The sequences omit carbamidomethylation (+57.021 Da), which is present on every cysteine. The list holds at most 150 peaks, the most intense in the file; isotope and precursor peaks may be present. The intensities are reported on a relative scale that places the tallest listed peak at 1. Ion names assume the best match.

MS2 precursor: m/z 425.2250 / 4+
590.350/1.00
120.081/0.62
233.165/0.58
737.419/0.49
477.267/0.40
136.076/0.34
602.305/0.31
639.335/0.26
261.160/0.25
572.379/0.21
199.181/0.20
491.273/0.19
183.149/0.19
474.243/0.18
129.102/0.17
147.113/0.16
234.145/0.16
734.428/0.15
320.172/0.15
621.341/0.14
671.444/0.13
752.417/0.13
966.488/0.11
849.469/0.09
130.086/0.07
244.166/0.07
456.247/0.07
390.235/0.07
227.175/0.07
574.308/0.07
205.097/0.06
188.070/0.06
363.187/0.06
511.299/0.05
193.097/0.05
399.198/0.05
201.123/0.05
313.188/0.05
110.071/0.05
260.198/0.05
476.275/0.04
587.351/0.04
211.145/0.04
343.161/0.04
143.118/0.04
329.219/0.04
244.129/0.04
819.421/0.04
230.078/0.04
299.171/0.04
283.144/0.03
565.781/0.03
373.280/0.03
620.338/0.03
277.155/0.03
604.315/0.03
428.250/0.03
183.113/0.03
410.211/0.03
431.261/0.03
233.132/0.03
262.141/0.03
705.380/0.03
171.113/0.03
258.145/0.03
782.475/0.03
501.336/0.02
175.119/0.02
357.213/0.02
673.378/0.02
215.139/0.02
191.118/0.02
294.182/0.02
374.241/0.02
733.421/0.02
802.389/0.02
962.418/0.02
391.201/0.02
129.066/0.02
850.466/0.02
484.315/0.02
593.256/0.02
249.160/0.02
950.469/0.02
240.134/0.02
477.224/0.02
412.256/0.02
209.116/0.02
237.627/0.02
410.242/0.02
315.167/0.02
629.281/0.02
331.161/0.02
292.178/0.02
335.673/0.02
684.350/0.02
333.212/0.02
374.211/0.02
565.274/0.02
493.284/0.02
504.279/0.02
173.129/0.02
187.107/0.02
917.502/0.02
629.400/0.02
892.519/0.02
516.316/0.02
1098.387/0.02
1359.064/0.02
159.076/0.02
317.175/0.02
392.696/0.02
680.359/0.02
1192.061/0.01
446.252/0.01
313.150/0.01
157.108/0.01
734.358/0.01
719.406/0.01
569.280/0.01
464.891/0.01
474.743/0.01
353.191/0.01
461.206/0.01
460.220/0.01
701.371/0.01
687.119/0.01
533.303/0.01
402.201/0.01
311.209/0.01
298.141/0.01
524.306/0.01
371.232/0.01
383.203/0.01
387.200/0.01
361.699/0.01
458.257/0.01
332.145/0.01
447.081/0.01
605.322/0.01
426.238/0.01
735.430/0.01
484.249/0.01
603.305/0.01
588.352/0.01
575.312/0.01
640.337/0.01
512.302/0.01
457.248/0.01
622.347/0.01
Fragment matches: 147.113 y1; 261.160 y2; 374.241 y3; 511.299 y4; 705.380 y6; 353.191 y6++; 819.421 y7; 410.211 y7++; 966.488 y8; 565.274 y9++; 227.175 b2; 456.247 b5; 129.102 y1-H2O; 130.086 y1-NH3; 244.129 y2-NH3; 357.213 y3-NH3; 802.389 y7-NH3; 199.181 a2; 428.250 a5; 230.078 internal GGD; 332.145 internal GHH; 343.161 internal IGGD; 110.071 imm. H; 120.081 imm. F; 136.076 imm. Y; 457.248 b5 isotope; 512.302 y4 isotope
What it could be:
1. LIGGDLYFNGHHINK [99%]
Mods: none
Elemental formula: C78H116N22O21
Precursor mass error: +1.4 ppm
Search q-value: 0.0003
Residues the ladder does not order: G3-D5, G10-H11

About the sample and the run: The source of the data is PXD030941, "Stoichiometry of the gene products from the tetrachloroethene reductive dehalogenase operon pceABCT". The protease used was trypsin. What were the spectra measured on? Orbitrap Exploris 480.